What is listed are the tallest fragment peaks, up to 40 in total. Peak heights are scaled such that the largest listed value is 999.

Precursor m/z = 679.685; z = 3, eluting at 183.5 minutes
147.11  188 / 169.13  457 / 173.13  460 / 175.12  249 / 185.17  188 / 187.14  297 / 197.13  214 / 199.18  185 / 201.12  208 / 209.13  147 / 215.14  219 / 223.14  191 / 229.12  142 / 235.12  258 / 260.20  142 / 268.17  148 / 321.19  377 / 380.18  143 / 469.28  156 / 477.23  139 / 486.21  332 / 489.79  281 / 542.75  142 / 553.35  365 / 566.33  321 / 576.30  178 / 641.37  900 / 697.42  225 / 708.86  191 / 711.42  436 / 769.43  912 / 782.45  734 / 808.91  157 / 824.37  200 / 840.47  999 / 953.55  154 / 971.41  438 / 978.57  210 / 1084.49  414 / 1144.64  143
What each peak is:
y8 840.47
y7 769.43
y5 641.37
b7 971.41
b8 1084.49
y5++ 321.19
b7++ 486.21
y1 175.12
b6 824.37
y9 953.55
b8++ 542.75
First choice: NYHVFYM[Oxidation]LLAGAPQQLR
Estimated confidence: good, 90%
Alternative assignments: nothing close
Modified residues: oxidation on M7
Chemical formula: C94H141N25O24S
Monoisotopic mass: 2036.0302 Da
Matched intensity: 42%
Backbone bonds with an ion: 7 of 16
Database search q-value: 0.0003
Protein match: Myosin heavy chain 95F (jar, Q01989)
Precursor neutral mass: 2036.033 Da
Residues the ladder does not order: N1-Y6, G11-A12, P13-L16

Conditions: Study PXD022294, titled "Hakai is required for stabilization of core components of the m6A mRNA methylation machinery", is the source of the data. Taxonomy: Drosophila melanogaster. Recorded for this sample: strain: S2R+; material: cells; genotype: control knockdown (lacZ dsRNA). Proteins were proteolysed with trypsin. The instrument was Q Exactive Plus, and the fragmentation method was HCD.